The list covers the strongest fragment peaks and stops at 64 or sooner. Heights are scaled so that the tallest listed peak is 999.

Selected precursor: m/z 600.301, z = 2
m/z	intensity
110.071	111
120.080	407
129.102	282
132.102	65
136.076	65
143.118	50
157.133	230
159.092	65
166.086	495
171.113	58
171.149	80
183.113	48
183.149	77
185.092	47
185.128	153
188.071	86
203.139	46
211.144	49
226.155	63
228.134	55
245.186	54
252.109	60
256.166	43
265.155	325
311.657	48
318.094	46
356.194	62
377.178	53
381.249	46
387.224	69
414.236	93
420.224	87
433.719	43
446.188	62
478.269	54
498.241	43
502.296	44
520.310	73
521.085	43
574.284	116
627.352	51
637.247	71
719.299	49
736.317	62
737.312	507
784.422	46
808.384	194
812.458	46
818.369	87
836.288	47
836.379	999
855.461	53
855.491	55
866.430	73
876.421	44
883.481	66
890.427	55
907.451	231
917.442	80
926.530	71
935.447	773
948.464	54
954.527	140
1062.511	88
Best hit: KAGYSDDVVVF (confidence 99%)
PTMs: none
Molecular formula: C55H82N12O18
Calculated monoisotopic mass: 1198.5870 Da
Intensity explained: 55%
Organism: Caenorhabditis elegans
Termini: one end was not made by the enzyme
Order not fixed by the main ion series: K1-Y4, S5-D7
Annotation: 120.080 -> imm F | 136.076 -> imm Y | 166.086 -> y1 | 183.113 -> b2-NH3 | 265.155 -> y2 | 318.094 -> int(SDD) | 420.224 -> b4 | 719.299 -> b7-H2O | 737.312 -> b7 | 808.384 -> a8 | 818.369 -> b8-H2O | 836.379 -> b8 | 907.451 -> a9 | 917.442 -> b9-H2O | 935.447 -> b9

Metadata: Source organism: Caenorhabditis elegans. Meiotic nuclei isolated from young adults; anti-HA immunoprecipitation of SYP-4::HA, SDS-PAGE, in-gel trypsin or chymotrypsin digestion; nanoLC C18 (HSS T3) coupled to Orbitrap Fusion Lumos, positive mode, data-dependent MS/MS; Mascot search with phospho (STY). The sample: strain: syp-4::ha(ie29); gfp::cosa-1(meIs8); genotype: HA-tagged SYP-4, GFP-tagged COSA-1; material: meiotic nuclei from germline; time: young adult (48 hours after L1); medium: peptone-enriched nematode growth medium with E. coli OP50; treatment: bait: anti-HA antibody (SYP-4::HA); extract: anti-HA immunoprecipitation, in-gel digestion. Cleavage enzyme: chymotrypsin.